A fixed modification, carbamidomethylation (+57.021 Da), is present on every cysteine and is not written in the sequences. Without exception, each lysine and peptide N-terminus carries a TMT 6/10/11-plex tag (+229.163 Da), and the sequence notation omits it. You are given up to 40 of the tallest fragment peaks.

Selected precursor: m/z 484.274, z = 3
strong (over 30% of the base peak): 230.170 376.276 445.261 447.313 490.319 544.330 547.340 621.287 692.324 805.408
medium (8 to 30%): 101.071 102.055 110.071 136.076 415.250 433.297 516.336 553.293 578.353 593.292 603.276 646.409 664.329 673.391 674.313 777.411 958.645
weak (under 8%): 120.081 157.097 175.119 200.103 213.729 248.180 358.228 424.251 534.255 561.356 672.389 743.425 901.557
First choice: SCGSAIVGGGK - very strong, 99%
Modified residues: only the fixed ones; Molecular formula: C55[13C]8H109N15[15N]2O19S; Monoisotopic mass: 1449.8015 Da; Intensity explained: 64%; From protein: Keratin, type II cytoskeletal 4 (KRT4, P19013); Organism: Homo sapiens; Specificity: one end was not made by the enzyme; Order taken from the database: S1-G3
Annotation: 376.28 = y1, 433.30 = y2, 490.32 = y3, 547.34 = y4, 646.41 = y5, 534.26 = b3, 621.29 = b4, 692.32 = b5, 805.41 = b6, 603.28 = b4-H2O, 674.31 = b5-H2O, 593.29 = a4, 664.33 = a5, 777.41 = a6, 157.10 = int VG, 230.17 = cleaved tag

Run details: Sample species: Homo sapiens. Sample details: material: esophageal biopsy; multiplexed: Barrett's esophagus, paired adjacent normal and non-Barrett's control biopsies. Digestion was done with trypsin. Instrument used: Q Exactive HF-X. Fragments with a clear isotope pattern were recalculated as singly charged ions.